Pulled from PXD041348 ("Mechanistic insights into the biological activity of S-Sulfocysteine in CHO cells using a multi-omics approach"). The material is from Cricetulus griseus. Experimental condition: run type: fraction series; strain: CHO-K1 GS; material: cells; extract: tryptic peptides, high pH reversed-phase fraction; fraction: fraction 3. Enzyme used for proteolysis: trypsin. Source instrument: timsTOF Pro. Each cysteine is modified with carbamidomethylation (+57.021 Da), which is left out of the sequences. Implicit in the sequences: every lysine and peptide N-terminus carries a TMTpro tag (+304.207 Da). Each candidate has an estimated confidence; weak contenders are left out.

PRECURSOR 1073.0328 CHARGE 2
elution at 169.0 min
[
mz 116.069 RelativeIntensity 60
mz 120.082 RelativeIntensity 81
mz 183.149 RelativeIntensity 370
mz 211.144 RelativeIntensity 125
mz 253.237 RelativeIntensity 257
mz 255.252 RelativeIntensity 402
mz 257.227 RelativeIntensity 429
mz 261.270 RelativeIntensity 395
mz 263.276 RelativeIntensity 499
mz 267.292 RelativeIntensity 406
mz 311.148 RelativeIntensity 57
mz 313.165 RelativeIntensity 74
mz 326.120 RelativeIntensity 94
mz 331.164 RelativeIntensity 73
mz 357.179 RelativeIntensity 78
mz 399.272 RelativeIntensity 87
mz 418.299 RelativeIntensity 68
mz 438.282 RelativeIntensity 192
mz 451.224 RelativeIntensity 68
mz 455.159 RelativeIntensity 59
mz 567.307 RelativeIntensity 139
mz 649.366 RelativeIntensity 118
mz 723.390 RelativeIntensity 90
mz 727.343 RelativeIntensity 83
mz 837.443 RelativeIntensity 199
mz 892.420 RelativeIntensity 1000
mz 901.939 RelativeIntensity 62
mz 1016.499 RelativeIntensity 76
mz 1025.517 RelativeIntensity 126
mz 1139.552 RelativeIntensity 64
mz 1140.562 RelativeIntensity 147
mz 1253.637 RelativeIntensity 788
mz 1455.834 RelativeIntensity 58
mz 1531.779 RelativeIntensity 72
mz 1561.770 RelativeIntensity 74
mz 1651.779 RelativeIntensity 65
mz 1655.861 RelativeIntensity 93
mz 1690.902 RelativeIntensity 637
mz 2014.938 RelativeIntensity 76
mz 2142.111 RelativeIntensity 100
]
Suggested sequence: LMSSNSTDLPLNIECF
Reliability: 0.99
Not ruled out: -
PTMs: only the fixed ones
Chemical formula: C86[13C]7H150N20[15N]2O31S2
Mass error: +2.6 ppm
Share of listed intensity explained: 50%
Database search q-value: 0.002
Specificity: one end was not made by the enzyme
Order not shown by the fragments: M2-S4, S6-T7, P10-I13, C15-F16
Fragment ions: 326.120 y2; 455.159 y3; 892.420 y7; 418.299 b1; 723.390 b4; 837.443 b5; 1025.517 b7; 1140.562 b8; 1253.637 b9; 1690.902 b13; 183.149 int LP-28; 211.144 int LP; 357.179 int NIE; 727.343 int PLNIEC; 120.082 Imm-F